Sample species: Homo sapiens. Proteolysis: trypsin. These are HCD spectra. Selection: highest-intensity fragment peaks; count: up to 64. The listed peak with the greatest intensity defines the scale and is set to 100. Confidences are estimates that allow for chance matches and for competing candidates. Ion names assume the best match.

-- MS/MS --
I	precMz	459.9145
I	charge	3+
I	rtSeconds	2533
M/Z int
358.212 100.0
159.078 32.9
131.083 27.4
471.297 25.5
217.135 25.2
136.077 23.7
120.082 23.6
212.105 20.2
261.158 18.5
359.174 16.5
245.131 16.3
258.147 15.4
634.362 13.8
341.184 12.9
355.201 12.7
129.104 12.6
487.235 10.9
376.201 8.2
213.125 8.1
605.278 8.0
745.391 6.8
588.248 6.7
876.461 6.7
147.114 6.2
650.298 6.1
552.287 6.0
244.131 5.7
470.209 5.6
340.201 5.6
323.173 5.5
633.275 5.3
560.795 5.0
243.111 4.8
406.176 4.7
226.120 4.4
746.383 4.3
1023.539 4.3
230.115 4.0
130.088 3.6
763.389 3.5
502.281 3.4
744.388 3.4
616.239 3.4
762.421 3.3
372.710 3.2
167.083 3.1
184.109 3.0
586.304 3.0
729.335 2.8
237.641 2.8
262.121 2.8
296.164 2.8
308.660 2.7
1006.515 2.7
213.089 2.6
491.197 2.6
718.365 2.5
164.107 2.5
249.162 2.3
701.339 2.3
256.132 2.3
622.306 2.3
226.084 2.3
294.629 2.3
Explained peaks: {"y1 +K": 147.114, "y2 +N": 261.158, "y2^2+": 131.083, "y3 +P": 358.212, "y4 +L": 471.297, "y5 +Y": 634.362, "y6 +Q": 762.421, "y7 +N": 876.461, "y8 +F": 1023.539, "y9^2+ +P": 560.795, "b2 +SA": 159.078, "b3 +V": 258.147, "b4 +P": 355.201, "y1-H2O": 129.104, "y1-NH3": 130.088, "y2-NH3": 244.131, "y3-H2O": 340.201, "y3-NH3": 341.184, "y6-NH3": 745.391, "y8-NH3": 1006.515, "y9-NH3^2+": 552.287, "int PN-CO": 184.109, "int PN": 212.105, "int PF-CO": 217.135, "int NQ": 243.111, "int PF": 245.131, "int FN": 262.121, "int PFN": 359.174, "int NQY": 406.176, "int PFNQ": 487.235, "int PFNQY": 650.298, "int PFNQYL": 763.389, "Imm-F": 120.082, "Imm-Y": 136.077}
Top hit: SAVPFNQYLPNK
Estimated probability: 0.99
Not ruled out: none
PTMs: none; Mass error: +9.3 ppm; Intensity explained: 81%; Protein's organism: Homo sapiens; Order not shown by the fragments: S1-A2